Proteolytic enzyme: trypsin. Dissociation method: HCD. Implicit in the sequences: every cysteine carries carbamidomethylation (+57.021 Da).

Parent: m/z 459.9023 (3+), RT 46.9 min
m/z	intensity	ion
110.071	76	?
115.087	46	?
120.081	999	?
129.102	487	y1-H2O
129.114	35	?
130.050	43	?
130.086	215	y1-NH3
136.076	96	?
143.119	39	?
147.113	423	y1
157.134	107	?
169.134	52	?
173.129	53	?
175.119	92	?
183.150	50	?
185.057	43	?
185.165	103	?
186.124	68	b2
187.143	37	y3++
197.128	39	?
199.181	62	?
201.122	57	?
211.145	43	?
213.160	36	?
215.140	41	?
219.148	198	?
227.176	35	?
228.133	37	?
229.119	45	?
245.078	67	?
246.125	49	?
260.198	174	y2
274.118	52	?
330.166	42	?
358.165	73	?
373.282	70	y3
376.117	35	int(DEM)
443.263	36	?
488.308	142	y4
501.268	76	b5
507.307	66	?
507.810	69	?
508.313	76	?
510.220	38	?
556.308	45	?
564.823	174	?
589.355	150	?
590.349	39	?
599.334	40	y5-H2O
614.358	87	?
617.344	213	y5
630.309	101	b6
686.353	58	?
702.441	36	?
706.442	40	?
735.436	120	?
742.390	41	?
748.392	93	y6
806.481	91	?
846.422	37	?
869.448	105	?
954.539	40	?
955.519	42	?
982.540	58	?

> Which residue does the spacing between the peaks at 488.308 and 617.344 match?
The residue matching the gap of 129.036 is glutamate (E), residue mass 129.043.

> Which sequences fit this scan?
GKISDEMEDIIK (almost certain, 99%)

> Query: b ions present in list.
b2, b5 and b6.

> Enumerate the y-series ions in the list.
y1, y2, y3, y4, y5 and y6.

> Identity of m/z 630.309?
The ion at m/z 630.309 is b6, corresponding to the first 6 residues (GKISDE), charge 1+.

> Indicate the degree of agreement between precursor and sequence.
Computed m/z 459.9025, giving -0.5 ppm error.